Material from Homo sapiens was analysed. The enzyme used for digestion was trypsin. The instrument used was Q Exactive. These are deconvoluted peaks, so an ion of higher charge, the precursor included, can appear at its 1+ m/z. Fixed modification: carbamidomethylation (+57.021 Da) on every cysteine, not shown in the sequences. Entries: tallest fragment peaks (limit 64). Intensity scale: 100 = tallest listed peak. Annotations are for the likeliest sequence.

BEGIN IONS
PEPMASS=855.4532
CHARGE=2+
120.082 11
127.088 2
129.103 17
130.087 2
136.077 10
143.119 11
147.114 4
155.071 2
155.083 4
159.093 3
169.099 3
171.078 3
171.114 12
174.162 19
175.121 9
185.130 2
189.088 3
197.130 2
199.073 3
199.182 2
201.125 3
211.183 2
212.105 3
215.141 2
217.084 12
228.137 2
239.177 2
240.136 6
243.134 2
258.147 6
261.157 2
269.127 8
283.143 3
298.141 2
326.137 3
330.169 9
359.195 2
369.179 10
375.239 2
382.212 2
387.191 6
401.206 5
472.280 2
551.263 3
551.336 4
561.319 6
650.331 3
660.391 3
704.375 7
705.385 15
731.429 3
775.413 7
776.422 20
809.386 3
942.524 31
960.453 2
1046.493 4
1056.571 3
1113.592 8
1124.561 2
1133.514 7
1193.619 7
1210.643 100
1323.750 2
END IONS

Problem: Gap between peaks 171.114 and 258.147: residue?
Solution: A gap of 87.033 fits serine (S), residue mass 87.032.

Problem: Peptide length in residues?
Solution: It has 16 residues.

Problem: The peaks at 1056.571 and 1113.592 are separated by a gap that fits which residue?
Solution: Difference 57.021, in line with glycine (G) (residue mass 57.021).

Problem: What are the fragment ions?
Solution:
y(1)+: 175.12
y(3)+: 375.24
y(4)+: 561.32
y(5)+: 660.39
y(6)+: 731.43
y(8)+: 942.52
y(9)+: 1056.57
y(10)+: 1113.59
y(11)+: 1210.64
b(2)+: 171.11
b(3)+: 258.15
b(4)+: 387.19
y(11)-NH3+: 1193.62
b(3)-H2O+: 240.14
b(4)-H2O+: 369.18
a(2)+: 143.12
a(4)+: 359.20
internal PG-CO: 127.09
internal PG: 155.08
internal SE-CO: 189.09
internal SE-H2O: 199.07
internal TV: 201.13
internal NP: 212.11
internal EL-CO: 215.14
internal SE: 217.08
internal EL: 243.13
internal PGN: 269.13
internal PNA: 283.14
internal SEL: 330.17
internal LPGN: 382.21
internal PGNPNA: 551.26
Imm-W: 159.09

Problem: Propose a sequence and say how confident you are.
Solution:
- AVSELPGNPNAVWTVR 0.99

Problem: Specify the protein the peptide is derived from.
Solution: Splicing factor 3B subunit 3 (SF3B3, Q15393), residues 448 to 463.

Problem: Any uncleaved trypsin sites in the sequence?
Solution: No site was missed.

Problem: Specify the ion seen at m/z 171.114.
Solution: m/z 171.114 is assigned as b(2)+, that is, the first 2 residues (AV), charge 1+.

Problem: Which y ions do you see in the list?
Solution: y1, y3, y4, y5, y6, y8, y9, y10 and y11.